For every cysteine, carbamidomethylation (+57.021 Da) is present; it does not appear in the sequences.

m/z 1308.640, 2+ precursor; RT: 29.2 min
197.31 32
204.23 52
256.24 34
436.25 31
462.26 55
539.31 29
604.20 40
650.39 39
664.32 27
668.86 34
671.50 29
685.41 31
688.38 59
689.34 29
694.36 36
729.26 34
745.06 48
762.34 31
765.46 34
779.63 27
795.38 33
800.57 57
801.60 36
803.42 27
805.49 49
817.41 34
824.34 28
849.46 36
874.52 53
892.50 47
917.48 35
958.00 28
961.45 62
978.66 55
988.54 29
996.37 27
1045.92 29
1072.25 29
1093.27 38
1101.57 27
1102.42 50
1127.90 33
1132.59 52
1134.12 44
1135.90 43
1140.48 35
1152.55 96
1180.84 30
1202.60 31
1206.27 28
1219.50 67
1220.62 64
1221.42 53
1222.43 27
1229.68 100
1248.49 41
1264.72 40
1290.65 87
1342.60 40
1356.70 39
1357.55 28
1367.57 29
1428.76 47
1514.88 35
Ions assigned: 462.26 = y4, 688.38 = y6 +PE, 917.48 = y8 +QT, 988.54 = y9 +A, 1132.59 = y11 +SG, 1219.50 = y12 +S, 1356.70 = y13 +H, 1514.88 = y15 +SA, 892.50 = y18²⁺ +GVL, 996.37 = y20²⁺ +HA, 1229.68 = y25²⁺, 256.24 = b3 +SAP, 762.34 = b8, 961.45 = a11, 1102.42 = b12 or y22²⁺, 689.34 = y6 13C, 1220.62 = y12 13C, 1357.55 = y13 13C
Likeliest peptide: SAPASPNHAGVLSAHSSGAQTPESLSR
Est. probability: 99%
Alternatives: none found
PTMs: none | Formula: C108H174N36O40 | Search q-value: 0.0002 | Species: Homo sapiens | Order not shown by the fragments: S1-A2, A4-N7, G10-L12, S13-A14, S17-G18, Q20-T21, P22-E23, S24-R27

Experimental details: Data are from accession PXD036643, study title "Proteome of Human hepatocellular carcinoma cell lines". Sampled organism(s): Homo sapiens. The sample: run type: fraction series; strain: HCCLM3; material: cultured cells; health: hepatocellular carcinoma; medium: DMEM with 10% fetal bovine serum; extract: whole-cell lysate tryptic peptides, high-pH reversed-phase fractionated; fraction: 4. Proteins were digested with trypsin. Measured on Q Exactive HF (HCD). Fragments were measured at unit resolution, so match them within 0.5 m/z.